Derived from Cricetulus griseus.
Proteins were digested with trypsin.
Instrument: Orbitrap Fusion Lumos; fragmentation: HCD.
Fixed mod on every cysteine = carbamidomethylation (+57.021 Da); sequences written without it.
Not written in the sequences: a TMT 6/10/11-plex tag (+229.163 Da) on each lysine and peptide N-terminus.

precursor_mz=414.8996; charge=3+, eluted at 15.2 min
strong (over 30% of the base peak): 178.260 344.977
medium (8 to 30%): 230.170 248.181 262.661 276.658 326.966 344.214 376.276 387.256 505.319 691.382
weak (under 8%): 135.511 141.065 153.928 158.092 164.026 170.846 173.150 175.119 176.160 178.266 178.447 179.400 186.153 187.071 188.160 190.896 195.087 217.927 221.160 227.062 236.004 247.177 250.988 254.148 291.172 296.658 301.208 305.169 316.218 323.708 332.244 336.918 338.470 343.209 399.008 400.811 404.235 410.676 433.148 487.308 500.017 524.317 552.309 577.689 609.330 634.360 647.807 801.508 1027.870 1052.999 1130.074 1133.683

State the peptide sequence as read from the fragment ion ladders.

Precursor: m/z 414.8996; charge: 3+; neutral mass: 1241.677 Da.

y ladder from the C-terminus, baseline water + proton = 19.018:
y1 376.276: +357.258 = K(+229.16)
y2 505.319: +129.043 = E
y3 634.360: +129.041 = E
y4 691.382: +57.022 = G
The last y ion falls 551.30 short of MH+, which corresponds to a gap, left open

Beginning at a proton (1.007), read the b ions from the N-terminus:
b1 344.214: +343.207 = N with the terminal +229.16
b3 552.309: +208.095 = a gap, perhaps A + H
b4 609.330: +57.021 = G
Going from the last b ion to the whole peptide (MH+ minus water): 615.34 = a gap, left open

These singly charged ions give only part of the sequence: N<gap 208.095>GEEK.

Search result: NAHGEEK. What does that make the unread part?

AH accounts for the 208.095 gap (calc. 208.096).
The peptide's calculated mass is 1241.677 Da.

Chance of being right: 99%
Interpreted peaks: b1 344.21; cleaved tag 230.17; a2 387.26; b3++ 276.66; y4 691.38; y2 505.32; y1 376.28; a1 316.22; b4++ 305.17; y3 634.36; y2-H2O 487.31; b3 552.31; a3 524.32; b4 609.33; b4-NH3++ 296.66